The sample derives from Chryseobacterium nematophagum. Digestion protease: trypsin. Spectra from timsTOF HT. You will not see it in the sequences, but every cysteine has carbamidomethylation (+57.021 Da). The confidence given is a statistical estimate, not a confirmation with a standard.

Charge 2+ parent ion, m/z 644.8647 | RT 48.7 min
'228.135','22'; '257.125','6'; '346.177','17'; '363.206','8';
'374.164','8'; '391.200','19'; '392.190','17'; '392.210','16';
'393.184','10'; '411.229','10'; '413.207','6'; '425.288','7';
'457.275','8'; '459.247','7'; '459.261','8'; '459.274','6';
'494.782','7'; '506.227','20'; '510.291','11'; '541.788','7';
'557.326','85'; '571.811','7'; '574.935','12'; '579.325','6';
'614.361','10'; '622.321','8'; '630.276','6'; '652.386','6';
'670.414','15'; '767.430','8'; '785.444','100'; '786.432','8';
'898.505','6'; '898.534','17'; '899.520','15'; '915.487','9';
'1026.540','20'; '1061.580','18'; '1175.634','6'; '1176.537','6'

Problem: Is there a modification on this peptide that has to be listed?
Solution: No reportable modification.

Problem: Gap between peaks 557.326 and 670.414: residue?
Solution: The spacing comes out at 113.088. That corresponds to leucine or isoleucine (L/I), residue mass 113.084.

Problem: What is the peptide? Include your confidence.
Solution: LNYLDIPALEK 0.99

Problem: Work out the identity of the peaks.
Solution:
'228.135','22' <b2>; '257.125','6' <n/a>; '346.177','17' <n/a>; '363.206','8' <a3>;
'374.164','8' <n/a>; '391.200','19' <b3>; '392.190','17' <n/a>; '392.210','16' <n/a>;
'393.184','10' <n/a>; '411.229','10' <internal-PALE>; '413.207','6' <n/a>; '425.288','7' <n/a>;
'457.275','8' <n/a>; '459.247','7' <n/a>; '459.261','8' <n/a>; '459.274','6' <n/a>;
'494.782','7' <n/a>; '506.227','20' <internal-NYLD>; '510.291','11' <n/a>; '541.788','7' <n/a>;
'557.326','85' <y5>; '571.811','7' <n/a>; '574.935','12' <n/a>; '579.325','6' <n/a>;
'614.361','10' <n/a>; '622.321','8' <n/a>; '630.276','6' <n/a>; '652.386','6' <n/a>;
'670.414','15' <y6>; '767.430','8' <y7-H2O>; '785.444','100' <y7>; '786.432','8' <n/a>;
'898.505','6' <n/a>; '898.534','17' <y8>; '899.520','15' <n/a>; '915.487','9' <n/a>;
'1026.540','20' <n/a>; '1061.580','18' <y9>; '1175.634','6' <y10>; '1176.537','6' <n/a>

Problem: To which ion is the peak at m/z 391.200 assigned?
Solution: The ion b3 accounts for m/z 391.200: the first 3 residues (LNY), charge 1+.

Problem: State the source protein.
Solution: Tail-specific protease (D1632_02190, A0A3M7LF46), residues 588 to 598 (other genes whose proteins hold it: 1).

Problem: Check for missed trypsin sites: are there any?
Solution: Zero missed sites.